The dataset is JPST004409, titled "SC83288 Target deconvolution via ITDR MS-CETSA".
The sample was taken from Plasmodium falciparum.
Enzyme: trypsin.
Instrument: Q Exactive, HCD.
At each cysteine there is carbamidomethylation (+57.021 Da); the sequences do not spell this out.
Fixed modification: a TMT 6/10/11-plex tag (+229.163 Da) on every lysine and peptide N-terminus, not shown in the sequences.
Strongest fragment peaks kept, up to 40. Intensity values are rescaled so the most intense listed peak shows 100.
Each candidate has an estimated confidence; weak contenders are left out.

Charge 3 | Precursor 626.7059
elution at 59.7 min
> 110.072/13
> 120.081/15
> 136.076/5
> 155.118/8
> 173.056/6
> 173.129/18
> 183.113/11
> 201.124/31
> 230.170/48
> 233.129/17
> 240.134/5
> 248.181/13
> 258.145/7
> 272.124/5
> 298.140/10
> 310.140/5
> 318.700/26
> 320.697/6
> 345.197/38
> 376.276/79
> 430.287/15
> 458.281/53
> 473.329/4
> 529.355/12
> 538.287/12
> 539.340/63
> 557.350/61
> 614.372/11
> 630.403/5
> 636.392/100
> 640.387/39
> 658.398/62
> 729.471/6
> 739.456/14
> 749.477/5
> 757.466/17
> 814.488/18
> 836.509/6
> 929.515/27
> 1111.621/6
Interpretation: DLVTVGNLSLPYK isolated at M+1
Chance of being right: 60%
Alternative assignments: DVISLGDLSLPYK, 30%
Precursor neutral mass: 1877.096 Da (M+1 peak)
Fragment ions (first sequence):
> 110.072/13 unknown
> 120.081/15 unknown
> 136.076/5 Imm-Y
> 155.118/8 unknown
> 173.056/6 unknown
> 173.129/18 int(VT-CO)
> 183.113/11 int(VT-H2O)
> 201.124/31 int(VT)
> 230.170/48 tag ion
> 233.129/17 unknown
> 240.134/5 int(TVG-H2O)
> 248.181/13 unknown
> 258.145/7 int(TVG)
> 272.124/5 unknown
> 298.140/10 unknown
> 310.140/5 unknown
> 318.700/26 y3 2+
> 320.697/6 unknown
> 345.197/38 b1
> 376.276/79 y1
> 430.287/15 a2
> 458.281/53 b2
> 473.329/4 unknown
> 529.355/12 a3
> 538.287/12 unknown
> 539.340/63 y2
> 557.350/61 b3
> 614.372/11 unknown
> 630.403/5 a4
> 636.392/100 y3
> 640.387/39 b4-H2O
> 658.398/62 b4
> 729.471/6 a5
> 739.456/14 b5-H2O
> 749.477/5 y4
> 757.466/17 b5
> 814.488/18 b6
> 836.509/6 y5
> 929.515/27 unknown
> 1111.621/6 b9-NH3